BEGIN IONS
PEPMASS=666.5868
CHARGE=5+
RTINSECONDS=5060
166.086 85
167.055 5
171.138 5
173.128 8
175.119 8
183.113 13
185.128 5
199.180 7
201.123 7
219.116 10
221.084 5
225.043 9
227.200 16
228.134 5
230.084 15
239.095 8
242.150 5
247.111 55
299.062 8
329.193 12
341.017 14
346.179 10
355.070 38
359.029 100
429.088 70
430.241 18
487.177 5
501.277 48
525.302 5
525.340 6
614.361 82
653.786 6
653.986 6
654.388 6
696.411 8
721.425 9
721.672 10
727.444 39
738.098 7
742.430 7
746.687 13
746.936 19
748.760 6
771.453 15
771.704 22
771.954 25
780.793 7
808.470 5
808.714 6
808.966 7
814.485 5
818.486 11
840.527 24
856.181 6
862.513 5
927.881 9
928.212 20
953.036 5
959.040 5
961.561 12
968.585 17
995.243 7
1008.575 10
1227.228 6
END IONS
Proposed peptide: VM(+15.99)VTTGGTILKDDILRIYQKVQLIIATPGR (confidence 99%)
Molecular formula: C149H258N40O43S; Monoisotopic mass: 3327.8952 Da; Precursor error: +0.7 ppm; Share of listed intensity explained: 41%; Backbone bonds with an ion: 16 of 29; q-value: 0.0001; Source protein: ATP-dependent RNA helicase me31b (me31B, P23128)
What each peak is:
| m/z | ion |
|---|---|
| 175.12 | y1+ |
| 329.19 | y3+ |
| 430.24 | y4+ |
| 501.28 | y5+ |
| 614.36 | y6+ |
| 727.44 | y7+ |
| 840.53 | y8+ |
| 968.59 | y9+ |
| 738.10 | y19+++ |
| 780.79 | y20+++ |
| 1227.23 | y21++ |
| 818.49 | y21+++ |
| 856.18 | y22+++ |
| 927.88 | y25+++ |
| 961.56 | y26+++ |
| 995.24 | y27+++ |
| 247.11 | b2+ |
| 346.18 | b3+ |
| 183.11 | b2-CH4SO+ |
| 219.12 | a2+ |
| 653.79 | precursor-CH4SO^5 |
| 653.99 | precursor-CH4SO^5 isotope |
| 928.21 | y25+++ isotope |

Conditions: The material is from Drosophila melanogaster. Sample conditions: material: ovary; genotype: transgenic Zucchini-TurboID; treatment: bait: Zucchini-TurboID; extract: streptavidin-enriched biotinylated peptides. The proteins were cleaved with trypsin. The spectra come from Orbitrap Eclipse, and fragmentation was by HCD.